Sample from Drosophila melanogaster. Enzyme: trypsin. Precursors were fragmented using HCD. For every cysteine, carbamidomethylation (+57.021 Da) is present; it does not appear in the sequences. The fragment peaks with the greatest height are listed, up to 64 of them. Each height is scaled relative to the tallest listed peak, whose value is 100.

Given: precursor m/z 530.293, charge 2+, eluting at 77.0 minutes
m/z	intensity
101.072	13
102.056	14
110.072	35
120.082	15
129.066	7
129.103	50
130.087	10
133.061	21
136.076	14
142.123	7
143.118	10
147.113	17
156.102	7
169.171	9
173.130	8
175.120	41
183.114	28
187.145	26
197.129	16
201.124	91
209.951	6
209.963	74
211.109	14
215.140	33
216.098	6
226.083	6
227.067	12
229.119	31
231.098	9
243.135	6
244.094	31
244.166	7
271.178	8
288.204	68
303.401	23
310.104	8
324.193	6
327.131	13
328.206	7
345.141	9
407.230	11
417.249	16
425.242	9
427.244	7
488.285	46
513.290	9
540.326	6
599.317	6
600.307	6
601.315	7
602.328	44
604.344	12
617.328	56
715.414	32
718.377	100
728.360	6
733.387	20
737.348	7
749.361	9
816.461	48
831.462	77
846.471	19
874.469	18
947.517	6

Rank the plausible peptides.
EVLTEAEIR, firm, 99%

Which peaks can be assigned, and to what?
m/z 175.120: y1
m/z 288.204: y2
m/z 417.249: y3
m/z 488.285: y4
m/z 617.328: y5
m/z 718.377: y6
m/z 831.462: y7
m/z 229.119: b2
m/z 271.178: y2-17
m/z 599.317: y5-18
m/z 600.307: y5-17
m/z 407.230: y7-18^2
m/z 211.109: b2-18
m/z 324.193: b3-18
m/z 425.242: b4-18
m/z 102.056: a1
m/z 201.124: a2
m/z 187.145: int. LT-28
m/z 197.129: int. LT-18
m/z 215.140: int. LT
m/z 231.098: int. TE
m/z 243.135: int. EI

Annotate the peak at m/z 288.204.
The peak at m/z 288.204 is assigned to y2, which represents the last 2 residues (IR), charge 1+.